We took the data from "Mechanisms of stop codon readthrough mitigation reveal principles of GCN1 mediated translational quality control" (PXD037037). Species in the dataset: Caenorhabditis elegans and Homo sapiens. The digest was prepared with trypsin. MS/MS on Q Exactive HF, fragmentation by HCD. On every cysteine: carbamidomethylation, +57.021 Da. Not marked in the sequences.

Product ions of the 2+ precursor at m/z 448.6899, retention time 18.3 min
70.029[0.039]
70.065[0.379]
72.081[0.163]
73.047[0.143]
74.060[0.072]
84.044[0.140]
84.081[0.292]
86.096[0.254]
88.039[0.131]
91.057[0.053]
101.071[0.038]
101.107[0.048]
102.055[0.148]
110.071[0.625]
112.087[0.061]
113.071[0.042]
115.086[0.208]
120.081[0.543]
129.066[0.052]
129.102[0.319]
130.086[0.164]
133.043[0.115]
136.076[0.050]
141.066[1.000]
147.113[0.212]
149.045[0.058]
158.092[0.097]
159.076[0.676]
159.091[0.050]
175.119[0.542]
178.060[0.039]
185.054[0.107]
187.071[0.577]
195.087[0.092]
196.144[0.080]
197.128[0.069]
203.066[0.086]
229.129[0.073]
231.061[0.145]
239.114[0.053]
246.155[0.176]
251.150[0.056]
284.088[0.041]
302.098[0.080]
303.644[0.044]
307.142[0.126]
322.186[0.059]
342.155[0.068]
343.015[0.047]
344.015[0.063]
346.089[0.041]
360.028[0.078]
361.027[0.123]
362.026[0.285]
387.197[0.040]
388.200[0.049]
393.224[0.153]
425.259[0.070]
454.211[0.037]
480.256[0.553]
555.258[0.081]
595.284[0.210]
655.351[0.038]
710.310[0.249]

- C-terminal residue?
  Residue: arginine (R).

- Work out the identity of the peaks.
  88.039 → immonium D
112.087 → immonium R-NH3
120.081 → immonium F
158.092 → y1-NH3
159.076 → a2
175.119 → y1
187.071 → b2
229.129 → y2-NH3
246.155 → y2
284.088 → b3-H2O
302.098 → b3
346.089 → int DDD
393.224 → y3
480.256 → y4
595.284 → y5
710.310 → y6

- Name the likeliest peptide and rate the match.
  ADDDSFAR
Match probability: 99%